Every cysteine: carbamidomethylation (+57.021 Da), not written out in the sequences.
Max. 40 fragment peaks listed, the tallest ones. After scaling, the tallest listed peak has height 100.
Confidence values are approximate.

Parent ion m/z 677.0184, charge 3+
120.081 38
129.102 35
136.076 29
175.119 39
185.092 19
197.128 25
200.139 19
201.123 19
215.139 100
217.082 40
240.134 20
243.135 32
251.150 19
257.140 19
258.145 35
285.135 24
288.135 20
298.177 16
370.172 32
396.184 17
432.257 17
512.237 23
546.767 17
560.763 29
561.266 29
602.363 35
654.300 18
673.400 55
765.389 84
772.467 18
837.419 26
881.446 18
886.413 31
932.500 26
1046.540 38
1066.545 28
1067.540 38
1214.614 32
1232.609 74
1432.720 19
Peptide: ELLGSPSLGENCVAGLKER (confident)
Elemental formula: C85H145N25O30S; Explained intensity: 54%; Protein's organism: Homo sapiens; Measured neutral mass: 2028.033 Da; Residues whose order the peaks leave open: E1-L2, G4-S5, S7-L8, G9-E10, G15-L16, K17-E18
Labelled peaks:
215.139	a2
765.389	y14++
1232.609	y11
673.400	y6
175.119	y1
1046.540	y9
258.145	internal KE
602.363	y5
243.135	b2
837.419	y16++
932.500	y8
240.134	internal KE-H2O
185.092	internal SP
201.123	internal SL
1432.720	y13
772.467	y7
432.257	y3
298.177	internal PSL

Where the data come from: Derived from Homo sapiens. The sample: clinical group: histologically normal; time: fetal; material: heart; extract: basic reversed-phase peptide fractionation; method: basic reversed-phase fractionation, LTQ Orbitrap Elite; fraction: 01. Protein cleavage by trypsin. Frag. method: HCD.